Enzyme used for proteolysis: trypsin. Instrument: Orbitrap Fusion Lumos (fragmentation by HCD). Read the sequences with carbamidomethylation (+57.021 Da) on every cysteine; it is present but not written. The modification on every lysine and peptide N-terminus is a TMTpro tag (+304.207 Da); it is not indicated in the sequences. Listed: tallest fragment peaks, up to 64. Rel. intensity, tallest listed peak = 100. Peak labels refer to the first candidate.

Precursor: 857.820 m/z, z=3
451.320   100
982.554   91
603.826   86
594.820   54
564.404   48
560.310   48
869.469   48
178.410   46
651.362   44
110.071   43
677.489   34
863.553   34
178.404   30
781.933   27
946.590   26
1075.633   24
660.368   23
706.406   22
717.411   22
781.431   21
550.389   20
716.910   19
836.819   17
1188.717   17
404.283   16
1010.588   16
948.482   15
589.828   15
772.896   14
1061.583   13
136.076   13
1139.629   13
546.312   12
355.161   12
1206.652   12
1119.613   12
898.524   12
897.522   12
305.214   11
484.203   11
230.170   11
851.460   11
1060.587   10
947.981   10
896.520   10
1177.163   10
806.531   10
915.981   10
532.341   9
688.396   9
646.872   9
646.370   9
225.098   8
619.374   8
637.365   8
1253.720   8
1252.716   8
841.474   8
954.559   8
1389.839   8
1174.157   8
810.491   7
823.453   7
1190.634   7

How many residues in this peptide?
The peptide is 17 residues long.

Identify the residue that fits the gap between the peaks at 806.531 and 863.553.
The step is 57.022; glycine (G) has residue mass 57.021 and matches it.

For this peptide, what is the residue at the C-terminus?
Lysine (K).

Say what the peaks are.
451.320 is y1 +K | 564.404 is y2 +L | 677.489 is y3 +L | 806.531 is y4 +E | 863.553 is y5 +G | 1010.588 is y6 +M[Oxidation] | 1139.629 is y7 +E | 1252.716 is y8 +L | 404.283 is b1 +V | 532.341 is b2 +Q | 619.374 is b3 +S | 706.406 is b4 +S | 869.469 is b5 +Y | 982.554 is b6 +L | 1119.613 is b7 +H | 560.310 is b7(2+) | 1206.652 is b8 +S | 603.826 is b8(2+) | 660.368 is b9(2+) +L | 716.910 is b10(2+) +L | 781.431 is b11(2+) +E | 947.981 is b14(2+) +M[Oxidation]GE | 946.590 is y6-CH4SO | 1075.633 is y7-CH4SO | 1188.717 is y8-CH4SO | 688.396 is b4-H2O | 851.460 is b5-H2O | 594.820 is b8-H2O(2+) | 651.362 is b9-H2O(2+) | 841.474 is a5 | 954.559 is a6 | 225.098 is internal HS | 110.071 is immonium H | 136.076 is immonium Y | 305.214 is cleaved tag | 717.411 is b10(2+) isotope | 781.933 is b11(2+) isotope | 948.482 is b14(2+) isotope | 1253.720 is y8 isotope

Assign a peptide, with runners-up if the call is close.
VQSSYLHSLLEM[Oxidation]GELLK
Confidence in the match: very strong, 99%
Alternatives: n/a

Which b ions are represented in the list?
b1, b2, b3, b4, b5, b6, b7, b8, b9, b10, b11 and b14.

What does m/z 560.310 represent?
The ion at m/z 560.310 is b7(2+), corresponding to the first 7 residues (VQSSYLH), charge 2+.

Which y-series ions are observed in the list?
y1, y2, y3, y4, y5, y6, y7 and y8.

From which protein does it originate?
N-alpha-acetyltransferase 25, NatB auxiliary subunit (NAA25, Q14CX7), residues 945 to 961.